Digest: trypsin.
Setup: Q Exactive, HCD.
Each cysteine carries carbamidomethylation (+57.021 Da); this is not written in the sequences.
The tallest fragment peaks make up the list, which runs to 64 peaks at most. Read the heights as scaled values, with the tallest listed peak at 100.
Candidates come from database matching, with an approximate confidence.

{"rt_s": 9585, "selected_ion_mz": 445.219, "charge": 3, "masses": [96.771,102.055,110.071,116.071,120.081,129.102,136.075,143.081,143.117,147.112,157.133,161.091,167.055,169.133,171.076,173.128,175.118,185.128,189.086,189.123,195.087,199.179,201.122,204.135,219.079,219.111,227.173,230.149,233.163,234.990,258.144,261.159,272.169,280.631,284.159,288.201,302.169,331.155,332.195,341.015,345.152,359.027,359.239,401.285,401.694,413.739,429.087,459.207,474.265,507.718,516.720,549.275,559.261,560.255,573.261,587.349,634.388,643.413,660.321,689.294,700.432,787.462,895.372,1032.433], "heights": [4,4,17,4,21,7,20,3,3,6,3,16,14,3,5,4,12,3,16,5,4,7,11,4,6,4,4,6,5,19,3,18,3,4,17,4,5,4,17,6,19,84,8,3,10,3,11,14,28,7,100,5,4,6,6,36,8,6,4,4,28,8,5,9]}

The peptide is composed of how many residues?
Number of residues: 12.

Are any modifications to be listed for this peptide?
No modifications to list.

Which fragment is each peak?
189.123 = y2 +IG; 195.087 = b2 +HG; 560.255 = b5 +IDH; 280.631 = b5^2; 689.294 = b6 +E; 345.152 = b6^2; 401.694 = b7^2 +L; 459.207 = b8^2 +D; 1032.433 = b9 +D; 516.720 = b9^2; 573.261 = b10^2 +L; 507.718 = b9-18^2; 102.055 = immonium E; 110.071 = immonium H

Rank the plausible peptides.
* HGIDHELDDLIG [high]
Probable second peptide in the scan: TSLLDAIR (2+), giving 175.118 = y1; 189.086 = b2; 288.201 = y2; 302.169 = b3; 359.239 = y3; 474.265 = y4; 587.349 = y5; 700.432 = y6; 787.462 = y7